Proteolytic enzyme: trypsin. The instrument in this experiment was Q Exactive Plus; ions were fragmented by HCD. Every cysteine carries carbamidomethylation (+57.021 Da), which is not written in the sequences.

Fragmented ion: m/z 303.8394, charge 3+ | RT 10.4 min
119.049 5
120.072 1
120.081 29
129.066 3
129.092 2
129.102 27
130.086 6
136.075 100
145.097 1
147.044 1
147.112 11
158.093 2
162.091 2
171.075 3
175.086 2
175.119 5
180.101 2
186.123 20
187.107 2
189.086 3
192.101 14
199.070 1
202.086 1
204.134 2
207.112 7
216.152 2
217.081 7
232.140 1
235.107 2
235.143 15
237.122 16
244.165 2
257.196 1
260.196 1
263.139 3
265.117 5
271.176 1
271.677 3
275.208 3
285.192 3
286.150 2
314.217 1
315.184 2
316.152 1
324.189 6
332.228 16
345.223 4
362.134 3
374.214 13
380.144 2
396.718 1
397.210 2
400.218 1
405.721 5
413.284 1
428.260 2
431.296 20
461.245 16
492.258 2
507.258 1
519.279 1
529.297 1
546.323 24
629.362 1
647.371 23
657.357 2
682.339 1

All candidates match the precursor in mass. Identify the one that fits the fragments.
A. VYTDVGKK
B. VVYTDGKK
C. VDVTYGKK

Pick A, VYTDVGKK.

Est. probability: 99%
Ions assigned: {"129.102": "y1-H2O", "130.086": "y1-NH3", "136.075": "Y immonium", "147.112": "y1", "186.123": "int(GK)", "189.086": "int(TD-CO)", "199.070": "int(TD-H2O)", "216.152": "y4^2+", "217.081": "int(TD)", "235.143": "a2", "237.122": "int(YT-CO)", "257.196": "y2-H2O", "263.139": "b2", "265.117": "int(YT)", "275.208": "y2", "285.192": "int(VGK)", "314.217": "y3-H2O", "315.184": "y6-H2O^2+", "316.152": "int(TDV)", "324.189": "y6^2+", "332.228": "y3", "362.134": "int(YTD-H2O)", "380.144": "int(YTD)", "396.718": "y7-H2O^2+", "397.210": "y7-NH3^2+", "400.218": "int(DVGK)", "405.721": "y7^2+", "413.284": "y4-H2O", "431.296": "y4", "529.297": "y5-NH3", "546.323": "y5", "629.362": "y6-H2O", "647.371": "y6"}